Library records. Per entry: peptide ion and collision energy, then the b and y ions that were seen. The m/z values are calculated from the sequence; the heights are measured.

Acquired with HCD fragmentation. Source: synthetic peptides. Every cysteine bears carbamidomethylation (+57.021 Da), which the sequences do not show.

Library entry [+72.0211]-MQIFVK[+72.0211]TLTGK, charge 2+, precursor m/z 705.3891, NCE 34
> 147.113 8 = y1+;
> 204.069 39 = b1+;
> 204.134 19 = y2+;
> 305.182 30 = y3+;
> 332.127 100 = b2+;
> 409.753 2 = y7++;
> 418.266 17 = y4+;
> 445.212 39 = b3+;
> 519.314 24 = y5+;
> 539.829 2 = y9++;
> 592.280 14 = b4+;
> 691.348 3 = b5+;
> 719.430 30 = y6+;
> 818.498 28 = y7+;
> 965.567 51 = y8+;
> 1078.651 16 = y9+;
> 1206.709 2 = y10+

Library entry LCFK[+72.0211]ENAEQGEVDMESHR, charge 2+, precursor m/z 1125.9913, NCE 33
> 175.119 71 = y1+;
> 312.178 20 = y2+;
> 399.210 49 = y3+;
> 659.293 100 = y5+;
> 774.320 39 = y6+;
> 873.388 30 = y7+;
> 1059.452 62 = y9+;
> 1187.511 39 = y10+;
> 1316.554 56 = y11+;
> 1387.591 34 = y12+;
> 1501.634 56 = y13+;
> 1630.676 37 = y14+;
> 1852.773 20 = b15+

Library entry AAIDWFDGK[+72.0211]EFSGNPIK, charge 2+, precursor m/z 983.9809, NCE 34
> 143.081 32 = b2+;
> 147.113 20 = y1+;
> 256.166 17 = b3+;
> 260.197 7 = y2+;
> 357.250 77 = y3+;
> 371.193 48 = b4+;
> 471.293 15 = y4+;
> 528.314 35 = y5+;
> 557.272 19 = b5+;
> 615.346 46 = y6+;
> 704.340 5 = b6+;
> 762.414 48 = y7+;
> 891.457 43 = y8+;
> 1091.573 19 = y9+;
> 1148.595 85 = y10+;
> 1263.622 100 = y11+;
> 1410.690 90 = y12+;
> 1596.769 20 = y13+;
> 1711.796 16 = y14+